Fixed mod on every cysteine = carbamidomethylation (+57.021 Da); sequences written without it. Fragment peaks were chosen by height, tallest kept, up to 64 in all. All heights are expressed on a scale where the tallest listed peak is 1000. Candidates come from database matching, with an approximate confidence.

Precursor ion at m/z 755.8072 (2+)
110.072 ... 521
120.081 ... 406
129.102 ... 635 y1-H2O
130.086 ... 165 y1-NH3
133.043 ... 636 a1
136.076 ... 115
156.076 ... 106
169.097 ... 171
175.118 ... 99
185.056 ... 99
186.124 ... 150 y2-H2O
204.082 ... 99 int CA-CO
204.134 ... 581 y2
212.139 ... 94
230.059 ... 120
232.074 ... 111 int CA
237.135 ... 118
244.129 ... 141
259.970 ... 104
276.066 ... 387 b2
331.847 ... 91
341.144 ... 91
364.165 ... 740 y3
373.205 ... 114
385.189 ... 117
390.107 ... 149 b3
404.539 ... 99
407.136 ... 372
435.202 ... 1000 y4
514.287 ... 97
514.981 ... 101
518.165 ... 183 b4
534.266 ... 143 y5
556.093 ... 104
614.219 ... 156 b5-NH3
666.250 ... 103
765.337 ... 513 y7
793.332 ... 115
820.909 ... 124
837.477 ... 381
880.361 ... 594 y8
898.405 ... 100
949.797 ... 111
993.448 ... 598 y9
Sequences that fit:
* CDNQLDCAVACGK, 99%
Modifications: only the fixed ones | Elemental formula: C57H95N19O23S3 | Calculated monoisotopic mass: 1509.6010 Da | Matched intensity: 62% | Backbone bonds with an ion: 9 of 12 | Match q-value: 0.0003 | Taxon: Nematostella vectensis | Order not shown by the fragments: C1-D2, C7-A8, G12-K13

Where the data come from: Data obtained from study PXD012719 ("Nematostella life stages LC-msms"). The sample analysed here came from Nematostella vectensis. Digestion of the proteins employed trypsin. These spectra were measured on Q Exactive. Processing: isotope clusters collapsed and converted to charge 1; other peaks left as measured.